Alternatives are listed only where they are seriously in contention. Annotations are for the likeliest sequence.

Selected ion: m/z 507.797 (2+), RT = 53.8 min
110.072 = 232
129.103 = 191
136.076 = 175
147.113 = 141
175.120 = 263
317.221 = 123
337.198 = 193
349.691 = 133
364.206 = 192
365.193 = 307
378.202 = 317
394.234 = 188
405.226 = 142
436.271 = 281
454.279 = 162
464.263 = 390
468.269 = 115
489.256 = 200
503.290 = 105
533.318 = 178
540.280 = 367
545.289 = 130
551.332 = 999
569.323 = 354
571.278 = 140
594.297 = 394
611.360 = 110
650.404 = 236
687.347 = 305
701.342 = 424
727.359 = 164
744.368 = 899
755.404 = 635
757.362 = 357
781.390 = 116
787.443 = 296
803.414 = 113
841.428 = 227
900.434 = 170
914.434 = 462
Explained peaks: [(147.113, "y1"), (317.221, "y3"), (454.279, "y4"), (551.332, "y5"), (650.404, "y6"), (394.234, "y7^2"), (365.193, "b4"), (464.263, "b5"), (349.691, "b7^2"), (755.404, "b8"), (378.202, "b8^2"), (129.103, "y1-H2O"), (436.271, "y4-H2O"), (337.198, "a4"), (405.226, "int PHGI"), (110.072, "imm(H)")]
Match: GGLHVPHGIK
Confidence in the match: 0.99
Monoisotopic mass: 1013.5770 Da | Backbone bonds with an ion: 7 of 9 | Protein: Ribosomal protein L5, putative (BN1205_011140, B9PV52) | Protein positions: 168-177 | Protein's organism: Toxoplasma gondii | Observed mass: 1013.579 Da

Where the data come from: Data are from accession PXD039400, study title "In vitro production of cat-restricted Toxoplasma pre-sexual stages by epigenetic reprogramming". Species in the dataset: Homo sapiens and Toxoplasma gondii RH. Experimental condition: strain: RH AP2XII-1 mAID / AP2XI-2 mAID; material: infected human foreskin fibroblast cells; genotype: AP2XII-1 and AP2XI-2 conditional double knockdown (auxin-inducible degron); treatment: indole-3-acetic acid (AP2 depletion); time: 48 h; medium: DMEM with 10% fetal bovine serum. Protein cleavage by trypsin. Note that the instrument was Q Exactive HF.